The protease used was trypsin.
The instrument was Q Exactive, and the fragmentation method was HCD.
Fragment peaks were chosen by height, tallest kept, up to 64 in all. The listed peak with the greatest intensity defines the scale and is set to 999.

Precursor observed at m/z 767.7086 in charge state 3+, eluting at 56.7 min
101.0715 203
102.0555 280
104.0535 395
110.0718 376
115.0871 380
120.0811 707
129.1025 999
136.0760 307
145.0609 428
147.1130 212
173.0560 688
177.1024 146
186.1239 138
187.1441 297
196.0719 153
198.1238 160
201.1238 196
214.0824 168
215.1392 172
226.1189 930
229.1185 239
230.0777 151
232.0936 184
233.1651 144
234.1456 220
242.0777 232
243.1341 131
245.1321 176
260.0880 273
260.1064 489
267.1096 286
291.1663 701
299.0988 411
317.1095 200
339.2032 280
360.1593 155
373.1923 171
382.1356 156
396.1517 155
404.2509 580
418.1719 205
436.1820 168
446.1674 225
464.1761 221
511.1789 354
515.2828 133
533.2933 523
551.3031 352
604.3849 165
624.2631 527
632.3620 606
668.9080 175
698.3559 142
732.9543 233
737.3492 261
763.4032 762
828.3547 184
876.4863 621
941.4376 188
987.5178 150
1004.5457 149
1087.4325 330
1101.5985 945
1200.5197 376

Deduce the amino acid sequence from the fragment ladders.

The precursor, m/z 767.7086 with charge state 3+, has neutral mass 2300.104 Da.

y ladder as read from the C-terminus, with water plus a proton (19.018) as the base:
y1 147.1130: +128.0952 = K
y2 234.1456: +87.0326 = S
y3 291.1663: +57.0207 = G
y4 404.2509: +113.0846 = L/I
y5 533.2933: +129.0424 = E
y6 632.3620: +99.0687 = V
y7 763.4032: +131.0412 = M
y8 876.4863: +113.0831 = L/I
y9 1004.5457: +128.0594 = Q
y10 1101.5985: +97.0528 = P
Last y ion to MH+: 1199.51 = residues left unassigned

The b series is read from the N-terminus and starts from a proton (1.007):
b2 173.0560: +172.0487 = perhaps D + G (order unknown)
b3 260.0880: +87.0320 = S
b4 317.1095: +57.0215 = G
b5 464.1761: +147.0666 = F
b? 1087.4325: +623.2564 = residues left unassigned
b? 1200.5197: +113.0872 = L/I

Sequence with mass gaps: [172.0487 Da]SGF[623.2564 Da]LPQLMVELGSK. Leu and Ile weigh the same, so both are written L.

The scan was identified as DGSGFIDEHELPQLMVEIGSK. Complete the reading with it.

DG accounts for the 172.0487 gap (calc. 172.048).
IDEHE accounts for the 623.2564 gap (calc. 623.255).
Whole peptide: calculated 2300.099 Da, measured 2300.104.

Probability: 0.99
Identified fragments:
129.10 y1-H2O
1101.60 y10
226.12 internal-PQ
763.40 y7
120.08 imm. F
291.17 y3
173.06 b2
876.49 y8
632.36 y6
404.25 y4
533.29 y5
145.06 a2
299.10 b4-H2O
104.05 imm. M
1200.52 b11
110.07 imm. H
511.18 internal-DEHE
551.30 y10(2+)
1087.43 b10
267.11 internal-EH
102.06 imm. E
339.20 internal-LPQ
260.09 b3
229.12 internal-ID
242.08 b3-H2O
446.17 b5-H2O
464.18 b5
234.15 y2
147.11 y1
101.07 imm. Q
317.11 b4
201.12 internal-ID-CO
232.09 a3
245.13 internal-LM
215.14 internal-EL-CO
373.19 internal-QLM
436.18 a5
198.12 internal-PQ-CO
382.14 internal-DEH
396.15 internal-EHE
360.16 internal-MVE
987.52 y9-NH3
1004.55 y9
698.36 internal-PQLMVE
515.28 y5-H2O
243.13 internal-EL